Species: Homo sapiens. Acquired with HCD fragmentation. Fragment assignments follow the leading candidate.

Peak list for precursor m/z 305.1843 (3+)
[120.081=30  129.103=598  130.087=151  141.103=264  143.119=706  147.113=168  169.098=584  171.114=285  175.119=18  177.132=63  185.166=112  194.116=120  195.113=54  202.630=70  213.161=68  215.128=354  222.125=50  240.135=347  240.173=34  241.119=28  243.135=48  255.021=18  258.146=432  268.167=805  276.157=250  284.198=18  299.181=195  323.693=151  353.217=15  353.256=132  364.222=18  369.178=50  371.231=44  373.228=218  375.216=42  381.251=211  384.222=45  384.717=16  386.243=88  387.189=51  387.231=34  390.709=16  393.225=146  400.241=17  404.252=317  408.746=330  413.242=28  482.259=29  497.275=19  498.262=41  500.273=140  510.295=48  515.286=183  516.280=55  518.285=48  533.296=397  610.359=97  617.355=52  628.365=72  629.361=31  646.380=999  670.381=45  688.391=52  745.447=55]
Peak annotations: y1 147.113, y2 276.157, y3 404.252, y3(2+) 202.630, y4 533.296, y5 646.380, y5(2+) 323.693, y6 745.447, y6(2+) 373.228, y7(2+) 408.746, b2 169.098, b3 268.167, b4 381.251, b5 510.295, b7(2+) 384.222, y1-18 129.103, y1-17 130.087, y2-18 258.146, y3-18 386.243, y3-17(2+) 194.116, y4-18 515.286, y5-18 628.365, y6-18(2+) 364.222, b7-18(2+) 375.216, a2 141.103, a3 240.173, a4 353.256, precursor-18(3+) 299.181, internal AV-28 143.119, internal AV 171.114, internal VL-28 185.166, internal VL 213.161, internal LE 243.135, internal AVL 284.198, internal LEK-18 353.217, internal EKE-18 369.178, internal LEK 371.231, internal EKE 387.189, internal AVLE 413.242, internal LEKE 500.273
Matches:
- PAVLEKEK [0.99]
PTMs: none; Chemical formula: C41H72N10O13; Calculated mass: 912.5280 Da; Error: +3.3 ppm; Organism: Homo sapiens; Measured neutral mass: 912.531 Da